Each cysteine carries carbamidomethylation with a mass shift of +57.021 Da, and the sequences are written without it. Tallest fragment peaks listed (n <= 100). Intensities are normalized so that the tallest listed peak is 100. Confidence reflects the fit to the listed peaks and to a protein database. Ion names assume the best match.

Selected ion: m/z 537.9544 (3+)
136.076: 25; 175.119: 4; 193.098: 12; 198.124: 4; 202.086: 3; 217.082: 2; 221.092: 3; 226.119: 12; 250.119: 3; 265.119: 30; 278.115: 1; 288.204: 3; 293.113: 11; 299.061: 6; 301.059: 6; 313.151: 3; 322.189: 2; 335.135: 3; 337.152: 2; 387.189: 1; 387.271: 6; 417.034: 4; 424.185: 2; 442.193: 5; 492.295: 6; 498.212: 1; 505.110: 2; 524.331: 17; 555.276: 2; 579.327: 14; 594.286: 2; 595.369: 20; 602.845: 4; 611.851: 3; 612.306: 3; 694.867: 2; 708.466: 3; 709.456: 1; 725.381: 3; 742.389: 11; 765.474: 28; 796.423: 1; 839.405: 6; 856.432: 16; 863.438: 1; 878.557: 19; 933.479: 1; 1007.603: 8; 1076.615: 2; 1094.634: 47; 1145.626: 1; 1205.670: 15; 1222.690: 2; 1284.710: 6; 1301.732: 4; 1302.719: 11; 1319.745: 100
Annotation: immonium Y at 136.076 | y1 at 175.119 | internal-PQ-CO at 198.124 | internal-SE at 217.082 | internal-PQ at 226.119 | a2 at 265.119 | y2 at 288.204 | b2 at 293.113 | internal-PQS at 313.151 | internal-IAH at 322.189 | internal-SELG at 387.189 | y3 at 387.271 | internal-EPQS at 442.193 | y4 at 524.331 | internal-PQSEL at 555.276 | y5 at 595.369 | y11-H2O^2 at 602.845 | y11^2 at 611.851 | y7 at 765.474 | y8 at 878.557 | y9 at 1007.603 | y10-H2O at 1076.615 | y10 at 1094.634 | y11-NH3 at 1205.670 | y11 at 1222.690 | y12-H2O at 1301.732 | y12-NH3 at 1302.719 | y12 at 1319.745
Candidate: YEPQSELGIAHVIR
Estimated confidence: confident
Not ruled out: none
Molecular formula: C72H114N20O22
Monoisotopic mass: 1610.8417 Da
Explained intensity: 76%
Bonds covered: 11 of 13
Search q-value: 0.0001
Protein: Cytochrome b-c1 complex subunit 2, mitochondrial-like (LOC113496410, A0A7E5VSY1)
Measured neutral mass: 1610.841 Da

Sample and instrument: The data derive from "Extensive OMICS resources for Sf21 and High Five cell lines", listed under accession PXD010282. Species listed for the study: Spodoptera frugiperda and Trichoplusia ni. The sample: strain: High Five; material: cells; extract: tryptic peptides, high pH reversed-phase prefractionated; method: MaxQuant Andromeda peak list, HCD FTMS. Peptides were generated by digestion with trypsin. The peak lists were processed by MaxQuant, which moves fragments of known charge to their 1+ m/z.